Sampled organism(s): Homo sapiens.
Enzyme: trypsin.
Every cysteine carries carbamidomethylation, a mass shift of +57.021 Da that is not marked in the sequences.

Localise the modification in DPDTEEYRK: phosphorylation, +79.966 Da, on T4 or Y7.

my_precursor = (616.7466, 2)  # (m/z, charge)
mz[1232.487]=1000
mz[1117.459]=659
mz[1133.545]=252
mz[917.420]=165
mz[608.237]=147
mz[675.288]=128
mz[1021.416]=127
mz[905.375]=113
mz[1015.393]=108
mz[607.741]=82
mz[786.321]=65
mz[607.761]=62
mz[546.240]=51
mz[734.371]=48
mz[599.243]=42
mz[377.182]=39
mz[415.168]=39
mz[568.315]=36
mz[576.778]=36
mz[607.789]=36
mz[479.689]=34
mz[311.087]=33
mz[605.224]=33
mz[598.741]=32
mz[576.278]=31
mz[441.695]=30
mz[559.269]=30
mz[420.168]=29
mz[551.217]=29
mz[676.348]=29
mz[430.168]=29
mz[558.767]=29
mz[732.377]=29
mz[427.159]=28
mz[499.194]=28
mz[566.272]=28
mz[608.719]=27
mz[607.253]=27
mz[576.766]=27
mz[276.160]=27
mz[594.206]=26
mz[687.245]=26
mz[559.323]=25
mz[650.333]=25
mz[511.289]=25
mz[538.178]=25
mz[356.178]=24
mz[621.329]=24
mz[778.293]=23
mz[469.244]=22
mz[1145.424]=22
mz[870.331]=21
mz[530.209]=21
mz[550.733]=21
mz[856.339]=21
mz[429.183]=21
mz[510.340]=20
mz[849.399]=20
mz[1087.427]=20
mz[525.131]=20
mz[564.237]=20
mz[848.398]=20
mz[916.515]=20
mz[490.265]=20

It sits on Y7: DPDTEEY[Phospho]RK. ion(s): y3 at 546.240, y4 at 675.288 and b6 at 687.245 | fits: Y7 | does not fit: T4.

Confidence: 0.99
Fragment assignments:
mz,ion
1232.487,p
1117.459,y8
608.237,p-17(2+)
675.288,y4
905.375,y6
607.741,p-18(2+)
786.321,y5-18
546.240,y3
687.245,b6